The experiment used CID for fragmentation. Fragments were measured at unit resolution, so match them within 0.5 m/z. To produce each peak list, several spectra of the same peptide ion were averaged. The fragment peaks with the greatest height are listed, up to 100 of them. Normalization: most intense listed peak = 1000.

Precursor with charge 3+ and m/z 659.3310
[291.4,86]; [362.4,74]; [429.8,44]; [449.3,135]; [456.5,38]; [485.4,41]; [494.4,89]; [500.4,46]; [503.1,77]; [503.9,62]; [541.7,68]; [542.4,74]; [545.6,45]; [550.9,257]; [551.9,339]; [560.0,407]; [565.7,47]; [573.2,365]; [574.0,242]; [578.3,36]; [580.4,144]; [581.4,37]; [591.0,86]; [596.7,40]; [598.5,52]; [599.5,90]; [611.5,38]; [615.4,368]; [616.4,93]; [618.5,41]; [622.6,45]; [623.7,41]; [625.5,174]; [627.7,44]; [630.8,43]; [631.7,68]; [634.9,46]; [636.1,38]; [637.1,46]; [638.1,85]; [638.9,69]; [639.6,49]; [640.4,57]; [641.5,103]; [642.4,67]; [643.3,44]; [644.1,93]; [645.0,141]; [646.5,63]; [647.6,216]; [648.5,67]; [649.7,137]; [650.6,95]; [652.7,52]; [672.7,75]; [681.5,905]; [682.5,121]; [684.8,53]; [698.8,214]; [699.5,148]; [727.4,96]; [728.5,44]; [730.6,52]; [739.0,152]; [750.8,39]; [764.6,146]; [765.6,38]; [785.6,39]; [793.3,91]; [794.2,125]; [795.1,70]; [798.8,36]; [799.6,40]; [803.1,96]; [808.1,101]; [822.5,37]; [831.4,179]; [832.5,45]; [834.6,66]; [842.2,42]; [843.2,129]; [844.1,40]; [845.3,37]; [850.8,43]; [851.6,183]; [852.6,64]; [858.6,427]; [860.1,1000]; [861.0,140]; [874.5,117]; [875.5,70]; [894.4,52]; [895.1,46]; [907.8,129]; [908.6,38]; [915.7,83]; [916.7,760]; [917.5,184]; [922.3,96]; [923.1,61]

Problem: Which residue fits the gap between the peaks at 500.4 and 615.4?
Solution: The two peaks differ by 115.0; this matches aspartate (D), residue mass 115.0.

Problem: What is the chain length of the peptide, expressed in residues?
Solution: It contains 14 residues.

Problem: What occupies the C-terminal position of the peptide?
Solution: It is lysine (K).

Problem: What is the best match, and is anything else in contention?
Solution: [iTRAQ4plex]-INQDTDRDFFMSAK[iTRAQ4plex]
Conf.: near certain

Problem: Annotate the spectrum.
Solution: 860.1 -> y13^2+, 681.5 -> y10^2+, 615.4 -> b4, 573.2 -> y8^2+, 551.9 -> b8^2+, 698.8 -> b10^2+, 831.4 -> b6, 625.5 -> b9^2+, 739.0 -> y11^2+, 764.6 -> b11^2+, 580.4 -> y4, 449.3 -> y3, 874.5 -> y6, 808.1 -> b12^2+, 727.4 -> y5, 803.1 -> y12^2+, 616.4 -> b4 isotope, 494.4 -> b7^2+, 291.4 -> y1, 362.4 -> y2, 875.5 -> y6 isotope, 500.4 -> b3, 832.5 -> b6 isotope, 728.5 -> y5 isotope, 581.4 -> y4 isotope

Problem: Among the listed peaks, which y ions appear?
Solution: y1, y2, y3, y4, y5, y6, y8, y10, y11, y12 and y13.